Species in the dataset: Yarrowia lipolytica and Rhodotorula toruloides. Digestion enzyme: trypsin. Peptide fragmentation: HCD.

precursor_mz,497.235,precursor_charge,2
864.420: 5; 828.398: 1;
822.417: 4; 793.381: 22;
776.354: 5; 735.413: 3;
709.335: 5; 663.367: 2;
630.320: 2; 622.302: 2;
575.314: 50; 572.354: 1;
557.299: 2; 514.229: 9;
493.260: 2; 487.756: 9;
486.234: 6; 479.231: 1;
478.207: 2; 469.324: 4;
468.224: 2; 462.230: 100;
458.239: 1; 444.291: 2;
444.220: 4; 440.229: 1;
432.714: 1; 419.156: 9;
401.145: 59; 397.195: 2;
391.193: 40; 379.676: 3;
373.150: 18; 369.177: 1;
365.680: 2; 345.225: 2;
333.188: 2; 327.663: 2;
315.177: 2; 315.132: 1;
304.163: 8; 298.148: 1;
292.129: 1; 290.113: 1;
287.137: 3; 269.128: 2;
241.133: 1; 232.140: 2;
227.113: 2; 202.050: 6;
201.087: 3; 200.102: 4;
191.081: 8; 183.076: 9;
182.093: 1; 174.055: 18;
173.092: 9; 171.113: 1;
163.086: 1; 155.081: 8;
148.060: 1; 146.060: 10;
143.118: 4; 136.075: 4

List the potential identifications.
EAW[+31.9898]LASRE
Probability: 90%

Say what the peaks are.
462.230 -> y4; 401.145 -> b3-H2O; 575.314 -> y5; 391.193 -> y3; 793.381 -> y6; 183.076 -> b2-H2O; 173.092 -> a2; 419.156 -> b3; 514.229 -> b4-H2O; 304.163 -> y2; 864.420 -> y7; 776.354 -> y6-NH3; 444.220 -> y4-H2O; 201.087 -> b2; 287.137 -> y2-NH3; 315.177 -> ASR internal; 557.299 -> y5-H2O; 397.195 -> y6 2+; 290.113 -> AW[+31.9898] internal; 432.714 -> y7 2+; 828.398 -> b7-H2O; 148.060 -> y1

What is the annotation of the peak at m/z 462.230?
Ion: y4. m/z: 462.230. Corresponds to the last 4 residues (ASRE), charge 1+.

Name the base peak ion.
That's y4 at m/z 462.230, in other words the last 4 residues (ASRE), charge 1+.

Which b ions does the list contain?
b2 and b3.